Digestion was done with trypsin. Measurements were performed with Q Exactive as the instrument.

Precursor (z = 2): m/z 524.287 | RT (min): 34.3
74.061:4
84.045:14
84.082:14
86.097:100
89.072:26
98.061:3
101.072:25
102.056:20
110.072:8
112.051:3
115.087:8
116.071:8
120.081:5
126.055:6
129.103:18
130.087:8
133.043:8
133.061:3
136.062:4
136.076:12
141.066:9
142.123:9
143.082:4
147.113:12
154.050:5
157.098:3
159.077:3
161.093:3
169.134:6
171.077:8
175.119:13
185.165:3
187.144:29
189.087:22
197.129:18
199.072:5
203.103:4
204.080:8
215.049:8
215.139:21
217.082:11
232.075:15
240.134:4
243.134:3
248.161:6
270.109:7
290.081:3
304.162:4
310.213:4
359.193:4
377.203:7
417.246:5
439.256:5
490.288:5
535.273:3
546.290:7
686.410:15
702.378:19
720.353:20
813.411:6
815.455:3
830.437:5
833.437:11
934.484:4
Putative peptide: ITIGQSATEK
Conf.: firm
Mods: none | Molecular formula: C44H78N12O17 | Monoisotopic mass: 1046.5608 Da | Share of listed intensity explained: 51% | Backbone bonds with an ion: 6 of 9 | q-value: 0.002 | Measured neutral mass: 1046.559 Da
What each peak is: immonium T = 74.061; immonium E-H2O = 84.045; immonium K-NH3 = 84.082; immonium L/I = 86.097; immonium Q = 101.072; immonium E = 102.056; y1-H2O+ = 129.103; y1-NH3+ = 130.087; y1+ = 147.113; a2+ = 187.144; b2-H2O+ = 197.129; b2+ = 215.139; b3-H2O+ = 310.213; y3-H2O+ = 359.193; y3+ = 377.203; y5+ = 535.273; y7+ = 720.353; y8+ = 833.437; y9+ = 934.484